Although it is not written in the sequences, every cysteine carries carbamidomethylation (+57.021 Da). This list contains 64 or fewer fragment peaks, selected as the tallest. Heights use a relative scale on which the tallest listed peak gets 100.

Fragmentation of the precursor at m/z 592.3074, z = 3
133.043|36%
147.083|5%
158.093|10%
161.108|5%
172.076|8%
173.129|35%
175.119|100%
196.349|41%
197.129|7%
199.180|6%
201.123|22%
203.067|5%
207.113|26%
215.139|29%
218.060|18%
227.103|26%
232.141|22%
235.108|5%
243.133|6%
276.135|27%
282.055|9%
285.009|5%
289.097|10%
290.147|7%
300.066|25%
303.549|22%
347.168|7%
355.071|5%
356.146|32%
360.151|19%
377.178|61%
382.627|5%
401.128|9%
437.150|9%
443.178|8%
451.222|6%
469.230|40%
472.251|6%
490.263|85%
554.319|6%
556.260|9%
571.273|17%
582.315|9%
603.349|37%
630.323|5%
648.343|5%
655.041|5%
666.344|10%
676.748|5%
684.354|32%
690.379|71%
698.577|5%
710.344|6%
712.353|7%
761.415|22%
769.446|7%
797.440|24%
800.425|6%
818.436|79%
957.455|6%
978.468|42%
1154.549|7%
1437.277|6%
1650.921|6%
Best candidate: KSPQ[Deamidated]ELLCGASLISDR
Estimated probability: 90%
Molecular formula: C74H127N21O27S
Monoisotopic mass: 1773.8931 Da
Error: +4.1 ppm
Explained intensity: 74%
Order taken from the database: K1-E5
Peak annotations:
ion	m/z
immonium C(cam)	133.043
y(1)-NH3	158.093
internal-SL-CO	173.129
y(1)	175.119
internal-SL	201.123
internal-SD	203.067
internal-EL-CO	215.139
internal-CG	218.060
internal-PQ[Deamidated]	227.103
internal-EL	243.133
internal-CGA	289.097
y(2)	290.147
internal-PQ[Deamidated]E	356.146
y(3)-NH3	360.151
y(3)	377.178
internal-SPQ[Deamidated]E	443.178
internal-PQ[Deamidated]EL	469.230
y(4)-H2O	472.251
y(4)	490.263
b(5)	571.273
internal-PQ[Deamidated]ELL	582.315
y(5)	603.349
b(6)-H2O	666.344
b(6)	684.354
y(6)	690.379
y(7)	761.415
a(7)	769.446
b(7)	797.440
y(8)-H2O	800.425
y(8)	818.436
y(9)	978.468
b(11)-H2O	1154.549

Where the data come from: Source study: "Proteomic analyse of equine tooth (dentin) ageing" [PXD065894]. The biological material was derived from Equus caballus. Sample details: material: dentin. Digested with trypsin. Analysis was carried out on Q Exactive HF.